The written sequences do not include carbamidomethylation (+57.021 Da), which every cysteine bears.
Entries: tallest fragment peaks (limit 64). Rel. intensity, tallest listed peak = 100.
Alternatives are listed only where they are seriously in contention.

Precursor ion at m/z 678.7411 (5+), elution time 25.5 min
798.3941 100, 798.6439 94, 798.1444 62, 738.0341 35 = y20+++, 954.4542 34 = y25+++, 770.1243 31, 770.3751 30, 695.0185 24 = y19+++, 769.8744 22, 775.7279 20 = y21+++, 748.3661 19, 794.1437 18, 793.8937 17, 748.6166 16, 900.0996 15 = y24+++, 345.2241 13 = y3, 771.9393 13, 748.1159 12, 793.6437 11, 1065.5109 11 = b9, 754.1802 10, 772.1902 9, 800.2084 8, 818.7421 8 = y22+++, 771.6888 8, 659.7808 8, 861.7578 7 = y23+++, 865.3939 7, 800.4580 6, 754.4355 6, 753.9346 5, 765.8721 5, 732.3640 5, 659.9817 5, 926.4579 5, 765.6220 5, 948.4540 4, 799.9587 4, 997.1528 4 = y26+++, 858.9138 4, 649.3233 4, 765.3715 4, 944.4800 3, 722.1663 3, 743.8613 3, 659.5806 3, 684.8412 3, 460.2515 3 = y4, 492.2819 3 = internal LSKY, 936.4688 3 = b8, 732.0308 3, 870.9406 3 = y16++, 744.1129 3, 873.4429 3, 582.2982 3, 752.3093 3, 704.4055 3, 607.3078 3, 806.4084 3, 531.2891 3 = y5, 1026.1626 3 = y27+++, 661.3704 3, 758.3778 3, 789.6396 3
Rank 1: SILSKYDEELEGERPHSFRLEQGGTADGLR
Posterior probability: 90%
Mods: none
Molecular formula: C145H229N43O51
Calculated mass: 3388.6648 Da
Precursor mass error: +1.3 ppm
Explained intensity: 24%
Organism: Homo sapiens
Precursor neutral mass: 3388.669 Da
Order not shown by the fragments: S1-L3, G12-R14, P15-T25, G28-R30

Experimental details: Organism of origin: Homo sapiens. Recorded for this sample: strain: HEK293T; material: cells; treatment: control immunoprecipitation. The digesting enzyme was trypsin. The experiment used HCD for fragmentation.